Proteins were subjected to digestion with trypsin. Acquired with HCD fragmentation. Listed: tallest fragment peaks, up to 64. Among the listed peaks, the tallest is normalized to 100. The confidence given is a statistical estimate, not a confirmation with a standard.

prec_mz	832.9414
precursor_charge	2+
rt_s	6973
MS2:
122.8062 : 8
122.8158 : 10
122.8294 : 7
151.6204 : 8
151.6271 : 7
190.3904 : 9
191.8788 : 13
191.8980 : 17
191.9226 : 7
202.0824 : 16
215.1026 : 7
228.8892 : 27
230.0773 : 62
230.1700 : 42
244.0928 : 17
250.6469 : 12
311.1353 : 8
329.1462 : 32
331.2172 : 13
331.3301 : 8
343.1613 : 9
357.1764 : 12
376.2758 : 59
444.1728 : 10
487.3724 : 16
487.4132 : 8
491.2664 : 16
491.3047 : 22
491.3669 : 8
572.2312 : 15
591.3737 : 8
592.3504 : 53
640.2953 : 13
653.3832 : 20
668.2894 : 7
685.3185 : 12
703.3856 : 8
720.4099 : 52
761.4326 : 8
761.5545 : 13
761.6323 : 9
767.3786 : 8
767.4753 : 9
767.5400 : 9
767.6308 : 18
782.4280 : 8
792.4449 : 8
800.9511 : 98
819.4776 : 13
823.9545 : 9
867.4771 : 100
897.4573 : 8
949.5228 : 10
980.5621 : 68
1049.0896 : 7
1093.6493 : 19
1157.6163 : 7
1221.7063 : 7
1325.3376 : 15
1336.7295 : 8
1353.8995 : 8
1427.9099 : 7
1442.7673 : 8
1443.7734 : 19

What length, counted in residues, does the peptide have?
Its length is 12 residues.

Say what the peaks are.
y1+ +K(tmt) 376.2758, y2+ +D 491.3047, y3+ +T 592.3504, y4+ +Q 720.4099, y5+ +F 867.4771, y6+ +L 980.5621, y7+ +L 1093.6493, y8+ +Q 1221.7063, y9+ +D 1336.7295, b2+ +ND 230.0773, b3+ +V 329.1462, b4+ +D 444.1728, b5+ +Q 572.2312, b6+ +L 685.3185, y4-NH3+ 703.3856, b3-H2O+ 311.1353, b6-NH3+ 668.2894, a2+ 202.0824, internal-DV 215.1026, internal-DQ 244.0928, internal-VDQ 343.1613, internal-DQL 357.1764, intact tag 230.1700

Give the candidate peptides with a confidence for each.
NDVDQLLFQTDK(tmt)
Conf.: 0.99

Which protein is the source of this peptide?
Chaperone protein DnaK (dnaK, A0A171J8M4), residues 508 to 519.

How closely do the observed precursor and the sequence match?
Calc. m/z 832.9383, error +3.7 ppm.

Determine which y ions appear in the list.
y1, y2, y3, y4, y5, y6, y7, y8 and y9.